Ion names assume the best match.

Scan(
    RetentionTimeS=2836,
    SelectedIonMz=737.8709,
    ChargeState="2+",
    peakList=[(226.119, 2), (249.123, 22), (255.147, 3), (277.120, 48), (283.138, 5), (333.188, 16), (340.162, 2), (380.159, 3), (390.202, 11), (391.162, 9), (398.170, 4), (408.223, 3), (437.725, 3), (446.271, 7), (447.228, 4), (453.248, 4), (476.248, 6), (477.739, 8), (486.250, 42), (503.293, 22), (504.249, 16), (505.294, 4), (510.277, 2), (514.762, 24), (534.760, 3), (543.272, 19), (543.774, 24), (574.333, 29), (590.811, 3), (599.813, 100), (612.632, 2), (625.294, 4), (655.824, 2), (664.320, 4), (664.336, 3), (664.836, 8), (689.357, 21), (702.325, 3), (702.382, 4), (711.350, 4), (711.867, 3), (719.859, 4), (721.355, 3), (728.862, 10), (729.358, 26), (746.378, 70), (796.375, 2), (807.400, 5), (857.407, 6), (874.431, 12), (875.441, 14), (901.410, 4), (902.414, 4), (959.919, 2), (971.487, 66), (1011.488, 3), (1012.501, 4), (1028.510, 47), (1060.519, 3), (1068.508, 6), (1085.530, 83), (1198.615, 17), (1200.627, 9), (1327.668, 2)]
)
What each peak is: 333.188 (y3) | 446.271 (y4) | 503.293 (y5) | 574.333 (y6) | 689.357 (y7) | 746.378 (y8) | 874.431 (y9) | 437.725 (y9(2+)) | 971.487 (y10) | 486.250 (y10(2+)) | 1028.510 (y11) | 514.762 (y11(2+)) | 1085.530 (y12) | 543.272 (y12(2+)) | 1198.615 (y13) | 599.813 (y13(2+)) | 1327.668 (y14) | 664.336 (y14(2+)) | 277.120 (b2) | 390.202 (b3) | 447.228 (b4) | 504.249 (b5) | 729.358 (b7) | 901.410 (b9) | 857.407 (y9-NH3) | 477.739 (y10-NH3(2+)) | 1011.488 (y11-NH3) | 1068.508 (y12-NH3) | 534.760 (y12-NH3(2+)) | 590.811 (y13-H2O(2+)) | 655.824 (y14-NH3(2+)) | 711.350 (b7-H2O) | 249.123 (a2) | 476.248 (a5) | 728.862 (parent-H2O(2+)) | 226.119 (internal-PQ) | 340.162 (internal-GGPQ) | 398.170 (internal-PQGD) | 543.774 (y12(2+) M+1) | 875.441 (y9 M+1)
ID: FEIGGPQGDAGLTGR
Reliability: very strong
Elemental formula: C63H99N19O22 | Calculated mass: 1473.7212 Da | Precursor mass error: +4.1 ppm | Intensity explained: 89% | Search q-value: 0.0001 | Residues whose order the peaks leave open: T13-R15

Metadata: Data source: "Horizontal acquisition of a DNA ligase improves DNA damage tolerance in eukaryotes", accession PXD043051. Sampled organism(s): Adineta vaga. Recorded for this sample: material: whole animal soluble protein extract. For digestion, trypsin was used. Measurements were performed with timsTOF Pro as the instrument.